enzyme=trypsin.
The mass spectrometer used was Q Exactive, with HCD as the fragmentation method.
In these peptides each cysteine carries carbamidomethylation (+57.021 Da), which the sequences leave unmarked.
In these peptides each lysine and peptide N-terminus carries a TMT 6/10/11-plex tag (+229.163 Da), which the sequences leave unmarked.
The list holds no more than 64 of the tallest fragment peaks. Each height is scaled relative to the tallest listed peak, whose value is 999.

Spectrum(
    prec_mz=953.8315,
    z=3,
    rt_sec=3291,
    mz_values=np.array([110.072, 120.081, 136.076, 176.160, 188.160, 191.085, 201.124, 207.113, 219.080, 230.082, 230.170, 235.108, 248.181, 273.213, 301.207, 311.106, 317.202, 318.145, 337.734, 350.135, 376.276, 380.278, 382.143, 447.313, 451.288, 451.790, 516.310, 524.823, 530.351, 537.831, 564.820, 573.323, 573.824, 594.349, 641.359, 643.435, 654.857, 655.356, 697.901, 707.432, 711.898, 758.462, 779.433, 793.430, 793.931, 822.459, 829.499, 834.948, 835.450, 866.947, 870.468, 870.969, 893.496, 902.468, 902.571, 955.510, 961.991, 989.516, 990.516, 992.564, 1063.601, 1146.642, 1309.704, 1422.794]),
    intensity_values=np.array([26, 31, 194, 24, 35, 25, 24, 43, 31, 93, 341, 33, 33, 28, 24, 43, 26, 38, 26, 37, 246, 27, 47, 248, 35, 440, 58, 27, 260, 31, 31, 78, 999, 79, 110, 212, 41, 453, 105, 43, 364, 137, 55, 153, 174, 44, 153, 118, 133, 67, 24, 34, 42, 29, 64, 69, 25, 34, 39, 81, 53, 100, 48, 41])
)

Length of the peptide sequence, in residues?
18 residues in total.

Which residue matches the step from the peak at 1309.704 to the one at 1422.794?
The residue matching the gap of 113.090 is leucine or isoleucine (L/I), residue mass 113.084.

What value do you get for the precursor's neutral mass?
2858.473 Da, i.e. (m/z − 1.00728) × 3.

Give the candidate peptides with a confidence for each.
* SKLDEDYLYM[Oxidation]AYADIM[Oxidation]AK (almost certain, 99%)

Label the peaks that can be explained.
136.076 -> Imm-Y; 191.085 -> internal M[Oxidation]A-CO; 207.113 -> internal AY-CO; 219.080 -> internal M[Oxidation]A; 230.170 -> cleaved tag; 235.108 -> internal AY; 311.106 -> internal YM[Oxidation]; 317.202 -> b1; 337.734 -> b2++; 350.135 -> internal YAD; 376.276 -> y1; 382.143 -> internal YM[Oxidation]A; 447.313 -> y2; 451.790 -> b4++; 516.310 -> b5++; 530.351 -> y3-CH4SO; 564.820 -> b6-H2O++; 573.824 -> b6++; 594.349 -> y3; 643.435 -> y4-CH4SO; 655.356 -> b7++; 707.432 -> y4; 711.898 -> b8++; 758.462 -> y5-CH4SO; 793.430 -> b9++; 793.931 -> b9++ isotope; 822.459 -> y5; 829.499 -> y6-CH4SO; 866.947 -> b10++; 893.496 -> y6; 902.468 -> b11++; 902.571 -> b4; 992.564 -> y7-CH4SO; 1063.601 -> y8-CH4SO; 1146.642 -> b6; 1309.704 -> b7; 1422.794 -> b8